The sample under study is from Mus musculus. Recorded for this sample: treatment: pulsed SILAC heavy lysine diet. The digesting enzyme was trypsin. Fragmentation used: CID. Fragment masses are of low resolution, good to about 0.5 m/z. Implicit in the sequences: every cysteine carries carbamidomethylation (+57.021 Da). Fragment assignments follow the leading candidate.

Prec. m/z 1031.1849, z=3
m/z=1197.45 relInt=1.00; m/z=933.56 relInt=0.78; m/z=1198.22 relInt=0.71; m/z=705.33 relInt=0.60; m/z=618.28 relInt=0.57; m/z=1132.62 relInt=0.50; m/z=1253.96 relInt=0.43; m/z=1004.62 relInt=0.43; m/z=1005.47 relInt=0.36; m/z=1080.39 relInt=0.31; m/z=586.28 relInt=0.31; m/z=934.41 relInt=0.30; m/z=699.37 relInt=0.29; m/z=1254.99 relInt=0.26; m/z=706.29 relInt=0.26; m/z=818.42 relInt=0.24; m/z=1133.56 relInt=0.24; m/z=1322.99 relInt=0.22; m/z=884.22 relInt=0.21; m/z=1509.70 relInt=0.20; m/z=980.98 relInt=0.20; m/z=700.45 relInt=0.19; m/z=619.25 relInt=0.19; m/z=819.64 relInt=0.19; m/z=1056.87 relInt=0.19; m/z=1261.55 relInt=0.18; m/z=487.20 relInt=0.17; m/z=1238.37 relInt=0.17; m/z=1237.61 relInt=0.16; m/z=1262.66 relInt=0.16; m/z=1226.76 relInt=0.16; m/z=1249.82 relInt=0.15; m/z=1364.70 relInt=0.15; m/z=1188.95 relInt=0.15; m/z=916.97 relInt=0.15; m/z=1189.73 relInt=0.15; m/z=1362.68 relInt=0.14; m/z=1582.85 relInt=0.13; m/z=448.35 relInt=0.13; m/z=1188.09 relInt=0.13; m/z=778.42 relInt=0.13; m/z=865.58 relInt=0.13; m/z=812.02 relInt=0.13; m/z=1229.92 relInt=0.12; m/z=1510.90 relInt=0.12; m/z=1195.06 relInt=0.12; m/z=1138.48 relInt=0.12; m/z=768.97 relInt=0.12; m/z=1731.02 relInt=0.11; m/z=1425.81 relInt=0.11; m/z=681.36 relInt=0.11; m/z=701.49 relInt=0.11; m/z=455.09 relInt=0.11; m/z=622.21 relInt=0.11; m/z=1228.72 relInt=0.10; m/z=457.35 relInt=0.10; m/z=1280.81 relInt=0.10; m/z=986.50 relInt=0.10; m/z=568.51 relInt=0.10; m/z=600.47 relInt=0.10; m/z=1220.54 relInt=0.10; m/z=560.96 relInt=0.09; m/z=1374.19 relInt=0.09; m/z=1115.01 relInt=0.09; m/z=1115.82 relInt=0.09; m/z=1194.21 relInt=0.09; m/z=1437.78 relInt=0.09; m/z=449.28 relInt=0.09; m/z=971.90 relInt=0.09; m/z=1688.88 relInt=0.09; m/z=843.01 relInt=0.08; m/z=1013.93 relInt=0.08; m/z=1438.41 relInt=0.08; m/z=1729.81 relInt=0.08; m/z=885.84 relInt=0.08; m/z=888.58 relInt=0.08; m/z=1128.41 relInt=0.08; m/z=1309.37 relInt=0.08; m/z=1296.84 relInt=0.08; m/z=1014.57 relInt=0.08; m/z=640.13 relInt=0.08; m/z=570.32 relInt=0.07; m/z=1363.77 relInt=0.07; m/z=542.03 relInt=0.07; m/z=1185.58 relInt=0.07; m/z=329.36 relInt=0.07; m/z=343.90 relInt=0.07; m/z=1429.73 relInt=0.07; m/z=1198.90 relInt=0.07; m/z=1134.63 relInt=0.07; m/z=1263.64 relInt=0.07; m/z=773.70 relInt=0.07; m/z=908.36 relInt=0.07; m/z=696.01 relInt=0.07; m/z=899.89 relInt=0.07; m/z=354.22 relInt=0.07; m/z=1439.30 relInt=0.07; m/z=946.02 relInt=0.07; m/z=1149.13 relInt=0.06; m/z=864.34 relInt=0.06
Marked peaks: 1197.45: y22^2+, 933.56: y9 or y17^2+, 705.33: y7, 618.28: y6, 1132.62: y11, 1253.96: y23^2+, 1004.62: y10, 1080.39: b19^2+, 586.28: b5, 699.37: b6, 706.29: y7 isotope, 818.42: y8, 1133.56: y11 isotope, 1322.99: b24^2+, 1509.70: y14, 980.98: b17^2+ or y18-H2O^2+, 619.25: y6 isotope, 1261.55: y12, 487.20: b4, 1237.61: b22^2+, 1262.66: y12 isotope, 1226.76: b11, 1362.68: y13, 1582.85: b14, 448.35: y4, 778.42: b7-H2O, 865.58: b15^2+, 1510.90: y14 isotope, 681.36: b6-H2O, 1228.72: b22-H2O^2+, 986.50: y10-H2O, 1194.21: b21^2+, 1437.78: b26^2+, 1729.81: b15, 1363.77: y13 isotope, 354.22: b3-H2O
Proposed sequence: LEEDVLPEMGIKEVFTEQADLSGITEAK
Confidence: 99%
Modified residues: none
Elemental formula: C135H219N31O49S
Matched intensity: 54%
Bonds covered: 15 of 27
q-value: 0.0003
Protein match: Serine (or cysteine) peptidase inhibitor, clade A, member 3K (Serpina3k, A0A0R4J0I1)
Position in protein: 323-350
Species: Mus musculus
Observed mass: 3090.533 Da